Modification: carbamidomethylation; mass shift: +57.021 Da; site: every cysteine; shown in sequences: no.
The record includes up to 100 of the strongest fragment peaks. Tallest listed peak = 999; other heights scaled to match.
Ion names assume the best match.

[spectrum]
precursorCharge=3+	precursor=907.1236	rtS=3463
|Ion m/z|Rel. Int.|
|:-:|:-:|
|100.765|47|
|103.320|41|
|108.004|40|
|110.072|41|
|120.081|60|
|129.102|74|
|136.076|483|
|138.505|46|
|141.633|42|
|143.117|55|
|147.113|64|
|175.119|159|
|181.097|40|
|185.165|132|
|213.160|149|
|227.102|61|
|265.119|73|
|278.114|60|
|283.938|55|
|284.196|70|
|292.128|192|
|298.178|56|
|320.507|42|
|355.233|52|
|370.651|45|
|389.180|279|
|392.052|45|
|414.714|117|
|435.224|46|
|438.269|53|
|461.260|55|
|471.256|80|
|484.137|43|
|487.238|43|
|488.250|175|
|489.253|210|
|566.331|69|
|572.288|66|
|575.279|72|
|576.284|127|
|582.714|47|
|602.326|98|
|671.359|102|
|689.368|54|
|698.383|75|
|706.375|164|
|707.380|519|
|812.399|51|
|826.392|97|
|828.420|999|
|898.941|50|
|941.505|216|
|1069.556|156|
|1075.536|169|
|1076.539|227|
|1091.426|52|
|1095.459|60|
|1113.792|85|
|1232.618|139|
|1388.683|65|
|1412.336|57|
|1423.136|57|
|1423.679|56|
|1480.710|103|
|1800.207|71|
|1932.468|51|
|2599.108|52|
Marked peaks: 136.08 immonium Y, 175.12 y1, 185.17 a2, 213.16 b2, 227.10 int(PE), 265.12 int(TY), 284.20 b3, 292.13 int(YQ), 355.23 b4, 414.71 y7^2, 438.27 b5-H2O, 471.26 y8^2, 566.33 b6-H2O, 602.33 y5, 698.38 b7, 828.42 y7, 941.51 y8, 1069.56 y9, 1232.62 y10
Best match: IVAATQNPIEYEGTYQLPEAQLDR
ID confidence: 0.90
Chemical formula: C120H187N31O41; Calculated mass: 2718.3501 Da; Mass error: -0.4 ppm; Backbone bonds with an ion: 10 of 23; From protein: Probable methanol dehydrogenase transcriptional regulatory protein MoxR2 (moxR2, I6YGX9); Species: Mycobacterium tuberculosis; Precursor neutral mass: 2718.349 Da; Order not fixed by the main ion series: I1-V2, T5-N7, P8-T14, P18-E19, A20-D23

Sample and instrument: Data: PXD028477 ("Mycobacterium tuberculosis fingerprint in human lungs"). Species listed for the study: Homo sapiens and Mycobacterium tuberculosis H37Rv. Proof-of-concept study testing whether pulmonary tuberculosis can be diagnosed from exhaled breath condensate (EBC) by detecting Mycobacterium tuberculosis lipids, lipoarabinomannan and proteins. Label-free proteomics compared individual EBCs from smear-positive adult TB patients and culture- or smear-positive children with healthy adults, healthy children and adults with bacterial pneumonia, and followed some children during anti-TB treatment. Recorded for this sample: material: exhaled breath condensate; extract: total protein, trypsin digest. Proteins were cut into peptides with trypsin. MS used: Q Exactive HF-X.